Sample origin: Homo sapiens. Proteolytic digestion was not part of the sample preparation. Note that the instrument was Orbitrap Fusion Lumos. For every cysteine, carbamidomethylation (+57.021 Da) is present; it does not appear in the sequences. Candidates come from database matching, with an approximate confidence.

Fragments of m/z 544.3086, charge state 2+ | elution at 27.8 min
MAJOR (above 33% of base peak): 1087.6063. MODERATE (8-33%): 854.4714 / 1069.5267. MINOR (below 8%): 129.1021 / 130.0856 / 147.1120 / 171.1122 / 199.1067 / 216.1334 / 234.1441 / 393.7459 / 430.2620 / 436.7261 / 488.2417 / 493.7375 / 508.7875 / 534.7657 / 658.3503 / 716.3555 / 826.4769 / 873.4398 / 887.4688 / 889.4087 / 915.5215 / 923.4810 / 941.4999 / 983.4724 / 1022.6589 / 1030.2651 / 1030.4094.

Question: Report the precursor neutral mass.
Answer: The calculation (m/z − 1.00728) × 2 returns 1086.603 Da.

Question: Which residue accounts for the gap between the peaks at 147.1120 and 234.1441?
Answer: A difference of 87.0321 is observed; it matches serine (S), residue mass 87.0320.

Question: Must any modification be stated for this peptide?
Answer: No reportable modification.

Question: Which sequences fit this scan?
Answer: ATESRIPVSK - 0.99

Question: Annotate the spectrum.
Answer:
y1-H2O	129.1021
y1-NH3	130.0856
y1	147.1120
y2-H2O	216.1334
y2	234.1441
y7++	393.7459
y4	430.2620
y9++	508.7875
b6	658.3503
a8	826.4769
b8	854.4714
y8	915.5215
b9-H2O	923.4810
b9	941.4999
prec	1087.6063

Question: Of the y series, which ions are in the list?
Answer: y1, y2, y4, y7, y8 and y9.

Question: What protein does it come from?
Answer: Telomeric repeat-binding factor 1 (TERF1, P54274), residues 357 to 366.